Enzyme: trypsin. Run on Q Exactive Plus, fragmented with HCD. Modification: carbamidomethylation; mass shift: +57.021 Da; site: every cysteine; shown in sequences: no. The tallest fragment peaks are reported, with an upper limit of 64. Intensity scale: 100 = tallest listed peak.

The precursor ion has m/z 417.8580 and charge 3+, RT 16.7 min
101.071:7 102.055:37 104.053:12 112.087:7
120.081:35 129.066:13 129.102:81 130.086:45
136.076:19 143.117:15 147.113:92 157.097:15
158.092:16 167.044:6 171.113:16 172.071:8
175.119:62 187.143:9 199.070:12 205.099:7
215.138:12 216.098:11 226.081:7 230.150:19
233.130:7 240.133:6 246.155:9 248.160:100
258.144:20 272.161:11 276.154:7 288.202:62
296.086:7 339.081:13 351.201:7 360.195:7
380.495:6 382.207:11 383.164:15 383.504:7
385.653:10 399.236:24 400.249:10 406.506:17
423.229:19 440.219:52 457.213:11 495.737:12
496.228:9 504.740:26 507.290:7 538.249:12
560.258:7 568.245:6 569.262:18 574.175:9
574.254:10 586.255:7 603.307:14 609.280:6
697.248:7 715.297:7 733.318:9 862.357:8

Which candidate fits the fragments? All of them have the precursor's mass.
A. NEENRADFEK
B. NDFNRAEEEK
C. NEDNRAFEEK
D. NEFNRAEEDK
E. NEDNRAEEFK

A - NEENRADFEK. The b and y ion matches total 6 for A, 3 for B, 4 for C, 3 for D and 4 for E.

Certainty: 0.99
Fragment ions: {"147.113": "y1", "276.154": "y2", "538.249": "y4", "440.219": "y7++", "504.740": "y8++", "569.262": "y9++", "129.102": "y1-H2O", "130.086": "y1-NH3", "258.144": "y2-H2O", "495.737": "y8-H2O++", "496.228": "y8-NH3++", "560.258": "y9-H2O++", "226.081": "b2-H2O", "216.098": "a2", "457.213": "NRAD internal", "102.055": "immonium E", "112.087": "immonium R-NH3", "120.081": "immonium F"}